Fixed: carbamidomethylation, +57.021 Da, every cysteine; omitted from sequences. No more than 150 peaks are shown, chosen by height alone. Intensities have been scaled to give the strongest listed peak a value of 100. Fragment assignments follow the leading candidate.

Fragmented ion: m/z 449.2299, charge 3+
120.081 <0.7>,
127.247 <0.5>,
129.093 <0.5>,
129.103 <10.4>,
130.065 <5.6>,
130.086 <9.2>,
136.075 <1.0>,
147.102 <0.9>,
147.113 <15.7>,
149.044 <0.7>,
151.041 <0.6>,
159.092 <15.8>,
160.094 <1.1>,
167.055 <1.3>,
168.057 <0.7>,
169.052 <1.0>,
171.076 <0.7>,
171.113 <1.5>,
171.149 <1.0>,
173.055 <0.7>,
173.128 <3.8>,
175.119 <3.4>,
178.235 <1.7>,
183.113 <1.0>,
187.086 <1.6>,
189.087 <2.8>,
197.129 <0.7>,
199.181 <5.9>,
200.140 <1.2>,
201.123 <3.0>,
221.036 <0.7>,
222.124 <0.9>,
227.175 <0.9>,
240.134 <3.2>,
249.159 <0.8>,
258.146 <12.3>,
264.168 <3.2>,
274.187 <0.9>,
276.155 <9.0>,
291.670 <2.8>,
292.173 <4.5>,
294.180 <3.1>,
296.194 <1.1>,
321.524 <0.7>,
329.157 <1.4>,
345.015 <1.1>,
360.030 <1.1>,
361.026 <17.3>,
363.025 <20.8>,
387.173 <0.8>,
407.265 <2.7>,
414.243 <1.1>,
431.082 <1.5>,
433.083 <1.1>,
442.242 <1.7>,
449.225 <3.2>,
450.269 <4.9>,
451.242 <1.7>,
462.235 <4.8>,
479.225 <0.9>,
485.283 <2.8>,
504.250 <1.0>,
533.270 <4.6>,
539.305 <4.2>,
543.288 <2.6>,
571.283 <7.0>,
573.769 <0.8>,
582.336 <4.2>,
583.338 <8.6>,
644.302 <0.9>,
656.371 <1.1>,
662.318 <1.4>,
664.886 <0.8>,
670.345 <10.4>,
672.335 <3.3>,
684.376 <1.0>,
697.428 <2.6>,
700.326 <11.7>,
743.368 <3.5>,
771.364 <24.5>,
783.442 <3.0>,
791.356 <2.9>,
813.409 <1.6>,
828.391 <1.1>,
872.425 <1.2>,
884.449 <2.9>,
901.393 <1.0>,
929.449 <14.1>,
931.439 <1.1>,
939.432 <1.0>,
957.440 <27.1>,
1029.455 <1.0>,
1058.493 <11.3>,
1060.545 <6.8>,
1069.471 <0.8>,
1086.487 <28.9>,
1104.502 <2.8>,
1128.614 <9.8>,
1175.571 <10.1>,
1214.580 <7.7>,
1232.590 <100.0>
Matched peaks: y10 1232.590; Imm-W 159.092; y1 147.113; a3 258.146; y1-18 129.103; y9 1175.571; y1-17 130.086; y2 276.155; y10-18 1214.580; y8 1060.545; y3 462.235; y4 533.270; b8 884.449; y6 791.356; b4 442.242; b7 813.409; b2 171.113; y5 662.318; int(GDR) 329.157; a6 656.371; Imm-W+i 160.094; a4 414.243; b6 684.376; y5-18 644.302; y6-18^2 387.173; int(GD) 173.055
Leading candidate: LGDRLEEAWEK - high
PTMs: none
Calculated monoisotopic mass: 1344.6674 Da
Precursor mass error: +0.4 ppm
Bond coverage: 10 of 10
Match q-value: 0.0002
Protein: Probable multidrug resistance-associated protein lethal(2)03659 (LOC113493522, A0A7E5VGA4)
Residues: 56-66
Species: Trichoplusia ni
Measured neutral mass: 1344.668 Da

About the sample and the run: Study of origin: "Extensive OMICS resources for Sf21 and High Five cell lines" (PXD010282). The study's record names Spodoptera frugiperda and Trichoplusia ni. Protease: trypsin. Charge deconvolution was applied to those fragments whose charge was readable.